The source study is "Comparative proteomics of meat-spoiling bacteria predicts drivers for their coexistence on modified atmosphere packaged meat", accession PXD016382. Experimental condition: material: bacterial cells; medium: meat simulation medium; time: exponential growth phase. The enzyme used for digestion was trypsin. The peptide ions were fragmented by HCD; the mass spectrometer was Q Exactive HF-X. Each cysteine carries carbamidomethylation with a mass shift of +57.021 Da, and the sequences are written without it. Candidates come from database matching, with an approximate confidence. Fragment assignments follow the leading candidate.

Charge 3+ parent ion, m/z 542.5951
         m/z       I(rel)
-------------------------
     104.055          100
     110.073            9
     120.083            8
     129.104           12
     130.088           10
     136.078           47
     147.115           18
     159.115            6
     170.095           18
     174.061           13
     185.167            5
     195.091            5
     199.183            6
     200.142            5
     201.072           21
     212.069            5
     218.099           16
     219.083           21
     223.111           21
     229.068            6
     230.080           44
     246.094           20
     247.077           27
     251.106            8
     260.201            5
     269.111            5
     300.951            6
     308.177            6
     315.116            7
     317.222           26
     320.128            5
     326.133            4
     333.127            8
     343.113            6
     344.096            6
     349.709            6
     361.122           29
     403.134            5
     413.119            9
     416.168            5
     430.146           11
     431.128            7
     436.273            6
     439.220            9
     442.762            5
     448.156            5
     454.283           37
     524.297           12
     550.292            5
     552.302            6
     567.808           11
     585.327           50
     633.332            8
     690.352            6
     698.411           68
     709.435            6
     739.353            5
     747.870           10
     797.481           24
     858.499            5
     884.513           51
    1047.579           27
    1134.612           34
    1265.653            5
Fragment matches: 104.055 [M immonium]; 110.073 [H immonium]; 129.104 [y1-H2O]; 130.088 [y1-NH3]; 136.078 [Y immonium]; 147.115 [y1]; 159.115 [y3^2]; 195.091 [int(HG)]; 218.099 [int(NM-CO)]; 219.083 [a2]; 223.111 [int(SY-CO)]; 229.068 [b2-H2O]; 230.080 [int(N(deam)N)]; 246.094 [int(NM)]; 247.077 [b2]; 251.106 [int(SY)]; 260.201 [y2]; 269.111 [int(MH)]; 308.177 [int(HGL)]; 317.222 [y3]; 326.133 [int(MHG)]; 333.127 [a3]; 343.113 [b3-H2O]; 344.096 [b3-NH3]; 349.709 [y6^2]; 361.122 [b3]; 436.273 [y4-H2O]; 439.220 [int(LMHG)]; 442.762 [y8^2]; 448.156 [int(N(deam)NMS)]; 454.283 [y4]; 524.297 [y9^2]; 567.808 [y10^2]; 585.327 [y5]; 633.332 [y11^2]; 690.352 [y12^2]; 698.411 [y6]; 739.353 [y13-NH3^2]; 747.870 [y13^2]; 797.481 [y7]; 884.513 [y8]; 1047.579 [y9]; 1134.612 [y10]; 1265.653 [y11]
Shortlist:
- MN(deam)NMSYSVLMHGLK [more likely than not, 70%]
- MNN(deam)MSYSVLMHGLK [less likely, 30%]
Observed mass: 1624.763 Da